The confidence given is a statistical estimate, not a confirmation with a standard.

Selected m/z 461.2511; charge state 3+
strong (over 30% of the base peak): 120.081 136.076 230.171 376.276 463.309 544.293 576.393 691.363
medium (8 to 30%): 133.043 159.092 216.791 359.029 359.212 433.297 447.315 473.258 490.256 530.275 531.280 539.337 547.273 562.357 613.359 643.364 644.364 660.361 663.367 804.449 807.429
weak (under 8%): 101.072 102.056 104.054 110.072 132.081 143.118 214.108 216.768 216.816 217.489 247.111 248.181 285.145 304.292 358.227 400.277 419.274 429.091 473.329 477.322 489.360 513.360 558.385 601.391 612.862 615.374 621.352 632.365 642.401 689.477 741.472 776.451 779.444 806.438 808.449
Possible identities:
- [+229.1629]-EMGLC[+57.0215]WK[+229.1629]: 99%
Calculated monoisotopic mass: 1380.7300 Da | Share of listed intensity explained: 29% | Cleavages seen: 6 of 6 | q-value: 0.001 | Residues whose order the peaks leave open: none
Peaks accounted for: 376.276: y1, 562.357: y2, 359.212: b1, 490.256: b2, 547.273: b3, 660.361: b4, 632.365: a4, 102.056: imm E, 104.054: imm M, 133.043: imm C(cam), 159.092: imm W, 230.171: tag ion

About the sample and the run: Organism(s): Rattus norvegicus. The digesting enzyme was trypsin. These are HCD spectra acquired on Q Exactive HF.